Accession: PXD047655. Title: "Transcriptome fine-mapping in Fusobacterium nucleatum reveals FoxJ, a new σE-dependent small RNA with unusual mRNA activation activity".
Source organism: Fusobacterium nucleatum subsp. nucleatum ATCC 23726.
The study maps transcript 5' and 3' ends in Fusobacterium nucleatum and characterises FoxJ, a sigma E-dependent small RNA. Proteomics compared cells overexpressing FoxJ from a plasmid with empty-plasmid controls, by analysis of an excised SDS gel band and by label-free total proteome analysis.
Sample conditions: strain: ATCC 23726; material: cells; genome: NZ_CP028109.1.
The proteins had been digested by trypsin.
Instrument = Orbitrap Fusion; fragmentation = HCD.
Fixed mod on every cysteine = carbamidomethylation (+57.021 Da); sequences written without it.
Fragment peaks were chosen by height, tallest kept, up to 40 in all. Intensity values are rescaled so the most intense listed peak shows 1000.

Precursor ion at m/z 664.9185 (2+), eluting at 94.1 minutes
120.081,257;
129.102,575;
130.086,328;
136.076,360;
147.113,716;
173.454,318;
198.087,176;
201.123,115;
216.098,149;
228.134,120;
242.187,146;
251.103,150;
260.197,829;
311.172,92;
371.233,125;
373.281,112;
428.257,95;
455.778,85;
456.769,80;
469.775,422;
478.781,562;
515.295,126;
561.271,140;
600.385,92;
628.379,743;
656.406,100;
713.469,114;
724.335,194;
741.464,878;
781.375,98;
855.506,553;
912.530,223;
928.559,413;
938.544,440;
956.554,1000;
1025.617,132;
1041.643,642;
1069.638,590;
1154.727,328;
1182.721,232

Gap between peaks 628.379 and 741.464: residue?
Subtraction gives 113.085, which matches the residue mass of leucine or isoleucine (L/I) (113.084).

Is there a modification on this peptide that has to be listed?
Modifications to report: none.

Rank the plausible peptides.
RISTGLLNTILK
Estimated probability: 99%
Competing matches: n/a

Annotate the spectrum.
{"y(1)": 147.11, "y(2)": 260.20, "y(3)": 373.28, "b(5)": 515.30, "b(6)": 628.38, "b(7)": 741.46, "b(7)(2+)": 371.23, "b(8)": 855.51, "b(8)(2+)": 428.26, "b(9)": 956.55, "b(9)(2+)": 478.78, "b(10)": 1069.64, "b(11)": 1182.72, "y(1)-H2O": 129.10, "y(1)-NH3": 130.09, "y(2)-H2O": 242.19, "b(9)-H2O": 938.54, "b(9)-H2O(2+)": 469.78, "a(6)": 600.39, "a(7)": 713.47, "a(9)": 928.56, "a(10)": 1041.64, "a(11)": 1154.73, "parent-NH3(2+)": 656.41, "internal NT-H2O": 198.09, "internal IS": 201.12, "internal NT": 216.10, "internal LN": 228.13}

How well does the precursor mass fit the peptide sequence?
m/z calculated: 664.9166. Resulting error: +2.8 ppm.

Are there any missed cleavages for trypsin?
1 left uncut: after R1.